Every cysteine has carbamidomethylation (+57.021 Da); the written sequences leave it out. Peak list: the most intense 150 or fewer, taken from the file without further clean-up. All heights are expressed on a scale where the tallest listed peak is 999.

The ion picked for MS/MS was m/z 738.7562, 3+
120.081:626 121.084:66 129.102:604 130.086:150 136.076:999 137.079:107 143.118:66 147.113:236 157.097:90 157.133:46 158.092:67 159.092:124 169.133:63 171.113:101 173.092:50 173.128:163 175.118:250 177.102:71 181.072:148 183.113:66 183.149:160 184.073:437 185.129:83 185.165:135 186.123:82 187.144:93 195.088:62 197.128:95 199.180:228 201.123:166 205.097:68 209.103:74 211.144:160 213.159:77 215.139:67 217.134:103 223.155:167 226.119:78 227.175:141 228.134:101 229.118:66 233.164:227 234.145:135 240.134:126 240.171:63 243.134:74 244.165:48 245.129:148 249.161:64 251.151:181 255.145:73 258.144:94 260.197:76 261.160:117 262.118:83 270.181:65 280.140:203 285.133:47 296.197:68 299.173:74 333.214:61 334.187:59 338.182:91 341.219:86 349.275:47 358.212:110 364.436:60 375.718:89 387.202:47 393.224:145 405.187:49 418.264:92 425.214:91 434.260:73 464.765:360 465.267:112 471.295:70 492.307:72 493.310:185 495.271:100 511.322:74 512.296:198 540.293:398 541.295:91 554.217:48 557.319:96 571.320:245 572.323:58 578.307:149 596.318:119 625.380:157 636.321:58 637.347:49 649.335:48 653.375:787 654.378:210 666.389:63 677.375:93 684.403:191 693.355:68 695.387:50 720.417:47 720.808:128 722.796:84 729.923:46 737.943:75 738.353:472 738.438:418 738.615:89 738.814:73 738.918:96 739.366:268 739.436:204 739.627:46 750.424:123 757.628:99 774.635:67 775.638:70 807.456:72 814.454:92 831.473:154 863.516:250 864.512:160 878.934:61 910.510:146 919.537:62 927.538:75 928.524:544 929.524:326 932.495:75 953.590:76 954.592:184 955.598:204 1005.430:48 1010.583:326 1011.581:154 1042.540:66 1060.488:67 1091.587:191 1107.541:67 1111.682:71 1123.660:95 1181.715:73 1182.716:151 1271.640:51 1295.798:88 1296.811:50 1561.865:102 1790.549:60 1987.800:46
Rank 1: FLAAHIPLFLYPFLHTVSK
Confidence: 0.99
Elemental formula: C112H164N24O23; Precursor mass error: +3.0 ppm; Cleavages seen: 15 of 18; Taxon: Homo sapiens; Measured neutral mass: 2213.247 Da; Order not fixed by the main ion series: F1-L2, A3-H5
Explained peaks: immonium F = 120.081, immonium F isotope = 121.084, y1-H2O = 129.102, y1-NH3 = 130.086, immonium Y = 136.076, immonium Y isotope = 137.079, y1 = 147.113, internal-LA-CO = 157.133, internal-TV-CO = 173.128, internal-TV-H2O = 183.113, internal-IP-CO = 183.149, internal-LA = 185.129, internal-TV = 201.123, internal-AH = 209.103, internal-IP = 211.144, internal-PF-CO = 217.134, internal-HI-CO = 223.155, a2 = 233.164, y2 = 234.145, internal-PF = 245.129, internal-HI = 251.151, b2 = 261.160, internal-AAH = 280.140, y3 = 333.214, internal-HTV = 338.182, internal-PLF = 358.212, b7^2 = 375.718, internal-LAAH = 393.224, internal-HTVS = 425.214, y4 = 434.260, y8^2 = 464.765, y8^2 isotope = 465.267, internal-IPLF = 471.295, internal-PFLH = 495.271, a5 = 512.296, b5 = 540.293, b5 isotope = 541.295, y5 = 571.320, y5 isotope = 572.323, internal-PFLHT = 596.318, a6 = 625.380, b6 = 653.375, b6 isotope = 654.378, y6-H2O = 666.389, y6 = 684.403, internal-PFLHTV = 695.387, b7 = 750.424, y7 = 831.473, b8 = 863.516, b8 isotope = 864.512, y8-H2O = 910.510, y8 = 928.524, y8 isotope = 929.524, b9 = 1010.583, b9 isotope = 1011.581, y9 = 1091.587, b10 = 1123.660, y13 = 1561.865

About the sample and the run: The sample under study is from Homo sapiens. Experimental condition: clinical group: histologically normal; time: fetal; material: testis; extract: basic reversed-phase peptide fractionation; method: basic reversed-phase fractionation, LTQ Orbitrap Elite; fraction: 05. The technique used to fragment the peptides was HCD.